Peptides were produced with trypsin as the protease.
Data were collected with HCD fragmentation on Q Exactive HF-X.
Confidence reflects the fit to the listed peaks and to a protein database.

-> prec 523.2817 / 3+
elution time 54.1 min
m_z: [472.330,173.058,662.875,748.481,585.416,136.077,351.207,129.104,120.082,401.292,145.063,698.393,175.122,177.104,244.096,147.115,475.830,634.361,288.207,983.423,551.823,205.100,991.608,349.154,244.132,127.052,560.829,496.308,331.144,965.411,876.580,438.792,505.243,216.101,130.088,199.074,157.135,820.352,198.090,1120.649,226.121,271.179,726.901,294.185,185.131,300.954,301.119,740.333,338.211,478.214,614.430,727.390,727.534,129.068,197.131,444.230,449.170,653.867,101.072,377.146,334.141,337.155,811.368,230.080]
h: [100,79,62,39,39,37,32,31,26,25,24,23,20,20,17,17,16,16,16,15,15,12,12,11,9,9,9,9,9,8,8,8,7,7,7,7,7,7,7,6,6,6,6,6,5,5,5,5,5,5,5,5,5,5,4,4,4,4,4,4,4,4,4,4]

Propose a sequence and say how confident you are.
DGAGFEDKYIALLR
Assignment confidence: near certain
Alternatives: none

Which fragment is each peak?
int GA-28 at 101.072 | imm. F at 120.082 | int GA at 129.068 | imm. Y at 136.077 | a2 at 145.063 | int IA-28 at 157.135 | b2 at 173.058 | y1 at 175.122 | int GF-28 at 177.104 | int IA at 185.131 | int GF at 205.100 | a3 at 216.101 | b3 at 244.096 | int DK at 244.132 | y2-17 at 271.179 | y2 at 288.207 | b4 at 301.119 | int GFE at 334.141 | y3 at 401.292 | y7^2 at 438.792 | int GFED at 449.170 | y4 at 472.330 | y8^2 at 496.308 | y9-18^2 at 551.823 | y9^2 at 560.829 | y5 at 585.416 | y10^2 at 634.361 | y11-18^2 at 653.867 | y11^2 at 662.875 | y12^2 at 698.393 | y13^2 at 726.901 | y6 at 748.481 | b8 at 820.352 | y7 at 876.580 | b9-18 at 965.411 | b9 at 983.423 | y8 at 991.608 | y9 at 1120.649

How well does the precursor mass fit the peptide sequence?
That is an error of +12.1 ppm, since the calculated m/z is 523.2753.

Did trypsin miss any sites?
1, on the C-terminal side of K8.

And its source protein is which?
M3 family oligoendopeptidase (KII88_02230, A0AB35FXK4, Leuconostoc gelidum), residues 539 to 552; it is shared, with other genes numbering 1.

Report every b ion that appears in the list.
b2, b3, b4, b8 and b9.